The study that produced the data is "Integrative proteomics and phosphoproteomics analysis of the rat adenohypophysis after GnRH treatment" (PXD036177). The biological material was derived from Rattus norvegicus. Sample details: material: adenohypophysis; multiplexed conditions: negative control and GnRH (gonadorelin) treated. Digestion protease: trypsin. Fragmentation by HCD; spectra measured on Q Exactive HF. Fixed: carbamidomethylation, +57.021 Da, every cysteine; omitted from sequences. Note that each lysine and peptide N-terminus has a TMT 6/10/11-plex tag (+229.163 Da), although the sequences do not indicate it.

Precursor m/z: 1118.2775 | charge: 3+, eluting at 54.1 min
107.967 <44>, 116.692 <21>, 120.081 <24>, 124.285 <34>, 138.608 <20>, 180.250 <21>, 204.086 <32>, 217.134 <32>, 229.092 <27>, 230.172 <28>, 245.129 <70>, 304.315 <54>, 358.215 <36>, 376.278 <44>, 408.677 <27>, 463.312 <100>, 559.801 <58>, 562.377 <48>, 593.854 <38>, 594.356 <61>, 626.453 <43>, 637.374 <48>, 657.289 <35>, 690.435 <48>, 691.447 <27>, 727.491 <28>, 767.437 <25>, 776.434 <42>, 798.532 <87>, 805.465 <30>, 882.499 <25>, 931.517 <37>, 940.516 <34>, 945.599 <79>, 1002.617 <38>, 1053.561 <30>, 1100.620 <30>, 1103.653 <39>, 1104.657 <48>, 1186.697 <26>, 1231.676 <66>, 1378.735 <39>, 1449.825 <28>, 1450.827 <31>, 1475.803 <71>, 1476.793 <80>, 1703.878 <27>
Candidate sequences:
1) LLGLTAFGTTSSATVNNPFLPSEDQVSK: 99%
Chemical formula: C144[13C]8H244N34[15N]2O48; Precursor mass error: +4.1 ppm; Share of listed intensity explained: 61%; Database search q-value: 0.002; Protein match: Dual E2 ubiquitin-conjugating enzyme/E3 ubiquitin-protein ligase BIRC6 (Birc6, A0A0G2JZ53); Location: 3388-3415; Protein's organism: Rattus norvegicus; Measured neutral mass: 3351.811 Da
Identified fragments: [(376.278, "y1"), (463.312, "y2"), (562.377, "y3"), (690.435, "y4"), (805.465, "y5"), (559.801, "y8²⁺"), (1231.676, "y9"), (1378.735, "y10"), (1475.803, "y11"), (1703.878, "y13"), (626.453, "b4"), (727.491, "b5"), (798.532, "b6"), (945.599, "b7"), (1002.617, "b8"), (1103.653, "b9"), (1449.825, "b13"), (1186.697, "b10-H2O"), (217.134, "internal PF-CO"), (229.092, "internal NN"), (245.129, "internal PF"), (358.215, "internal PFL"), (120.081, "F immonium"), (230.172, "whole tag"), (1104.657, "b9 13C"), (1450.827, "b13 13C")]